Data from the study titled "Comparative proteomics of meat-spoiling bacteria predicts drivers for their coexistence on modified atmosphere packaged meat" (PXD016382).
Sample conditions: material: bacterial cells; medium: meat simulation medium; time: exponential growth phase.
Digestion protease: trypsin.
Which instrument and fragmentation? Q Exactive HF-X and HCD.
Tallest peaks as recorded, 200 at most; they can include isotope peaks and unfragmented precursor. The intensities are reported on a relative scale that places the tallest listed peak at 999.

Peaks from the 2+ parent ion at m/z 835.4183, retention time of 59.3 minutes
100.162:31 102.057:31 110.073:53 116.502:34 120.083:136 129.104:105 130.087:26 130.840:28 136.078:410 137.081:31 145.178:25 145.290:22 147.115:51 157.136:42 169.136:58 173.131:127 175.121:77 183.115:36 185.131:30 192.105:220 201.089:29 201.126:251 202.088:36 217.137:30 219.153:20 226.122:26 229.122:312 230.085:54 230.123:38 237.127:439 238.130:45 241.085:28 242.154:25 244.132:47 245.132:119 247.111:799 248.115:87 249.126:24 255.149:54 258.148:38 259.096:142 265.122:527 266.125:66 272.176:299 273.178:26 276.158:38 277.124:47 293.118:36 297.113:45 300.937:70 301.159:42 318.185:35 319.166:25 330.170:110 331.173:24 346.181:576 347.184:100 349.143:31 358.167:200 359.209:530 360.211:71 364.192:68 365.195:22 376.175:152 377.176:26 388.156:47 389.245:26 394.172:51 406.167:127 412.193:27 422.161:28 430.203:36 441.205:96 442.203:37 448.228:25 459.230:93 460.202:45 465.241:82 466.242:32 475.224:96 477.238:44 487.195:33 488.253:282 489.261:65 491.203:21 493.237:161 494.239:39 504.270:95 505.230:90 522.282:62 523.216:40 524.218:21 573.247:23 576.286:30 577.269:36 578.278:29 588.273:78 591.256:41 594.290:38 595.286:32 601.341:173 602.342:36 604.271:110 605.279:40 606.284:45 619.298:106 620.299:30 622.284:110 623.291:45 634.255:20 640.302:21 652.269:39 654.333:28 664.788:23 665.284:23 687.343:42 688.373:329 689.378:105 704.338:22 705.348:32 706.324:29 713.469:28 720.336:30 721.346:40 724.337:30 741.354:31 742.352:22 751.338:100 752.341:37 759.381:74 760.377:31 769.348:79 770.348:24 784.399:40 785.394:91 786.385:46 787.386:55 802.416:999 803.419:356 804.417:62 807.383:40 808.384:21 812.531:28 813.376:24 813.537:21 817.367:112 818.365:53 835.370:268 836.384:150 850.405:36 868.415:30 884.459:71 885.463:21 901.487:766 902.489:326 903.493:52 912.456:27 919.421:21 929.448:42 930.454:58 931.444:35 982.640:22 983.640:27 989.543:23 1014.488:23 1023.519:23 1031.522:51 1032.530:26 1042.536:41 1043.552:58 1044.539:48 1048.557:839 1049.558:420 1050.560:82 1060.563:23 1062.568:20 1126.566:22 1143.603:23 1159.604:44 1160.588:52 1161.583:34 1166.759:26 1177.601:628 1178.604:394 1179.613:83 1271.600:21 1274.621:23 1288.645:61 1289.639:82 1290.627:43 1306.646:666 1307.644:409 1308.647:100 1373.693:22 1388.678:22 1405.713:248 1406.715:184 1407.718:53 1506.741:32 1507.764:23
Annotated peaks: 175.121 y1 | 272.176 y2 | 359.209 y3 | 488.253 y4 | 601.341 y5 | 688.373 y6 | 802.416 y7 | 901.487 y8 | 1048.557 y9 | 1177.601 y10 | 1306.646 y11 | 1405.713 y12 | 265.122 b2 | 364.192 b3 | 493.237 b4 | 622.284 b5 | 769.348 b6 | 868.415 b7 | 255.149 y2-NH3 | 784.399 y7-H2O | 785.394 y7-NH3 | 884.459 y8-NH3 | 1031.522 y9-NH3 | 1288.645 y11-H2O | 1388.678 y12-NH3 | 247.111 b2-H2O | 346.181 b3-H2O | 475.224 b4-H2O | 604.271 b5-H2O | 751.338 b6-H2O | 850.405 b7-H2O | 237.127 a2 | 465.241 a4 | 594.290 a5 | 741.354 a6 | 173.131 int(TV-CO) | 183.115 int(TV-H2O) | 201.126 int(TV) | 229.122 int(VE) | 241.085 int(EE-H2O) | 249.126 int(EF-CO) | 259.096 int(EE) | 277.124 int(EF) | 330.170 int(TVE) | 358.167 int(VEE) | 388.156 int(EEF-H2O) | 406.167 int(EEF) | 448.228 int(FVNS) | 102.057 immonium E | 120.083 immonium F | 136.078 immonium Y | 137.081 immonium Y isotope | 230.123 int(VE) isotope | 238.130 a2 isotope | 248.115 b2-H2O isotope | 266.125 b2 isotope | 273.178 y2 isotope | 331.173 int(TVE) isotope | 347.184 b3-H2O isotope | 360.211 y3 isotope | 365.195 b3 isotope | 466.242 a4 isotope | 489.261 y4 isotope | 494.239 b4 isotope | 602.342 y5 isotope | 605.279 b5-H2O isotope | 623.291 b5 isotope | 689.378 y6 isotope | 742.352 a6 isotope | 752.341 b6-H2O isotope | 770.348 b6 isotope | 803.419 y7 isotope | 804.417 y7 2nd isotope | 885.463 y8-NH3 isotope | 902.489 y8 isotope | 903.493 y8 2nd isotope | 1032.530 y9-NH3 isotope | 1049.558 y9 isotope | 1050.560 y9 2nd isotope | 1178.604 y10 isotope | 1179.613 y10 2nd isotope | 1289.639 y11-H2O isotope | 1307.644 y11 isotope | 1308.647 y11 2nd isotope | 1406.715 y12 isotope | 1407.718 y12 2nd isotope
Top hit: YTVEEFVNSLESPR (prob. 99%)
Formula: C74H112N18O26
Calculated monoisotopic mass: 1668.7995 Da
Backbone bonds with an ion: 12 of 13
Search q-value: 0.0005
Protein: 6-phosphogluconate dehydrogenase, decarboxylating (gndA, A0A1D2LDY5)
Species: Brochothrix thermosphacta
Termini: one end was not made by the enzyme